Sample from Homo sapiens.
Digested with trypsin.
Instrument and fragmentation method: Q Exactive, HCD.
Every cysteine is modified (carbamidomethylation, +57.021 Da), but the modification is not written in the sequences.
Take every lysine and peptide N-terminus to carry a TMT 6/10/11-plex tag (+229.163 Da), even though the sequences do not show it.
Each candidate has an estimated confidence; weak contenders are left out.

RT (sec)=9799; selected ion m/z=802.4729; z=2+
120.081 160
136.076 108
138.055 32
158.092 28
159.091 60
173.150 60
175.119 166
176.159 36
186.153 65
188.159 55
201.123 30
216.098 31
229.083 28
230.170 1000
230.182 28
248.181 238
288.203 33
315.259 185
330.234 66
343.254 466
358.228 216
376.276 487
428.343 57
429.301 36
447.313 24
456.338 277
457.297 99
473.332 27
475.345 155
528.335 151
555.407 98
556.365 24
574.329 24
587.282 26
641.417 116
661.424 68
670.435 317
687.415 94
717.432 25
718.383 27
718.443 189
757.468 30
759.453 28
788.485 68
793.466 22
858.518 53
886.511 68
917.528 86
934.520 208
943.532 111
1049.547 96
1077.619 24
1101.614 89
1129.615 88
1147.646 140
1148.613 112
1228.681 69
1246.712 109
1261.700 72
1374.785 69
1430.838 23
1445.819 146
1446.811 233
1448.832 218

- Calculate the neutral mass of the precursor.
  First m/z − 1.00728, then × 2: 1602.931 Da.

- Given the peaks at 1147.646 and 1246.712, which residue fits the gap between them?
  The spacing comes out at 99.066. That corresponds to valine (V), residue mass 99.068.

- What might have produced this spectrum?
  1. QVAIFELSGAAIR | 0.99

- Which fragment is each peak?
  y1 175.119, y2 288.203, y6 574.329, y7 687.415, y11 1147.646, y12 1246.712, b1 358.228, b2 457.297, b3 528.335, b4 641.417, b5 788.485, b6 917.528, y1-NH3 158.092, b10-NH3 1228.681, a1 330.234, a2 429.301, precursor-H2O++ 793.466, int. SGA 216.098, imm F 120.081, whole tag 230.170

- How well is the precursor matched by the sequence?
  The theoretical m/z is 802.4721, which gives an error of +1.0 ppm.

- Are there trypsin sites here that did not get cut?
  Missed sites: 0.

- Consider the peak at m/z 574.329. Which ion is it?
  The m/z 574.329 peak is y6, meaning the last 6 residues (SGAAIR), charge 1+.